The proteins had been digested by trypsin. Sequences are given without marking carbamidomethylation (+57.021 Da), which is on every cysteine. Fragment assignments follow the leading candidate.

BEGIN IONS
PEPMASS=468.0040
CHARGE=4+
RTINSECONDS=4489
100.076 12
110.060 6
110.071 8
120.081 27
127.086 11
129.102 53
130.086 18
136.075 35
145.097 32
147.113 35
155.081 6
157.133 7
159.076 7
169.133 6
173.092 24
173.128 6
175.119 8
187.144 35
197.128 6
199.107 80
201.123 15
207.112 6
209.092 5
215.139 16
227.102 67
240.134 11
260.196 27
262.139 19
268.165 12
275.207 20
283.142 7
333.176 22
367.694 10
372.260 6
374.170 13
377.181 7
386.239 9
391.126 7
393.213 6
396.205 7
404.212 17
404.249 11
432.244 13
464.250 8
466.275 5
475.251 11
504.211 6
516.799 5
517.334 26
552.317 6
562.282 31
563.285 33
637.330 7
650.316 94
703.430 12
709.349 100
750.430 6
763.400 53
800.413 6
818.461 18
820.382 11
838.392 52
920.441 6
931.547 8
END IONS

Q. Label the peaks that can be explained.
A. 129.10 is y1-H2O, 130.09 is y1-NH3, 136.08 is imm. Y, 147.11 is y1, 275.21 is y2, 386.24 is y3-H2O, 393.21 is b3, 404.25 is y3, 464.25 is b4, 466.28 is y8++, 516.80 is y9++, 517.33 is y4, 552.32 is y10++, 703.43 is y6, 818.46 is y7, 820.38 is b9-NH3, 920.44 is b10-H2O, 931.55 is y8

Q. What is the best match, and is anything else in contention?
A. KYTASGGTATLDSVIEKK
Confidence: 0.99

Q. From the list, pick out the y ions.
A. y1, y2, y3, y4, y6, y7, y8, y9 and y10.

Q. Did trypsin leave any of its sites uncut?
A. n = 2; after K1 and K17.